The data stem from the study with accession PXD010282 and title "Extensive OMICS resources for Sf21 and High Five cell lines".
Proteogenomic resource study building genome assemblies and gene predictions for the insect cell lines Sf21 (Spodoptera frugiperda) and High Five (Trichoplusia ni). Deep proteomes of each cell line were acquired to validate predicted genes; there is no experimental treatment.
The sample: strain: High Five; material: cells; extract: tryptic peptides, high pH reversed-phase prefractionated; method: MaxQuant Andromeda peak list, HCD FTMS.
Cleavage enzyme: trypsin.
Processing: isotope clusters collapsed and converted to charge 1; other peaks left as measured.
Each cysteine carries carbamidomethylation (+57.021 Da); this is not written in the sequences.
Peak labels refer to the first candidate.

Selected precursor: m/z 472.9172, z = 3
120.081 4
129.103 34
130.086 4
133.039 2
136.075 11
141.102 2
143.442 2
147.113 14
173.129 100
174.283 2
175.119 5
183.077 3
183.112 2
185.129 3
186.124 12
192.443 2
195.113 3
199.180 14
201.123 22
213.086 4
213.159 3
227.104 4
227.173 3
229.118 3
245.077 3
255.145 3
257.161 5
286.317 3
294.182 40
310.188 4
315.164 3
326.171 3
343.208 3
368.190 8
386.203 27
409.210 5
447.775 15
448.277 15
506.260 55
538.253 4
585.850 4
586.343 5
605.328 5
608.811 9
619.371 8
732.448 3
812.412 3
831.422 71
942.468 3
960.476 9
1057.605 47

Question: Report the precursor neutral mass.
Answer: First m/z − 1.00728, then × 3: 1415.730 Da.

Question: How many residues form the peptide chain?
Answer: Residue count: 13.

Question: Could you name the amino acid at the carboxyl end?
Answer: Lysine (K).

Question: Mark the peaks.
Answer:
immonium F	120.081
y1-H2O	129.103
y1-NH3	130.086
y1	147.113
a2	173.129
b2-H2O	183.112
internal LA	185.129
internal GK	186.124
b2	201.123
internal PD	213.086
internal EP	227.104
internal EV	229.118
internal AGK	257.161
y2	294.182
internal GKE	315.164
internal PEV	326.171
internal AGKE	386.203
y3	409.210
y4	506.260
internal PEVPD	538.253
y5	605.328
y11++	608.811
b8	812.412
y7	831.422
y8-H2O	942.468
y8	960.476

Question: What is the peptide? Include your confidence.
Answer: SLAGKEPEVPDFK 99%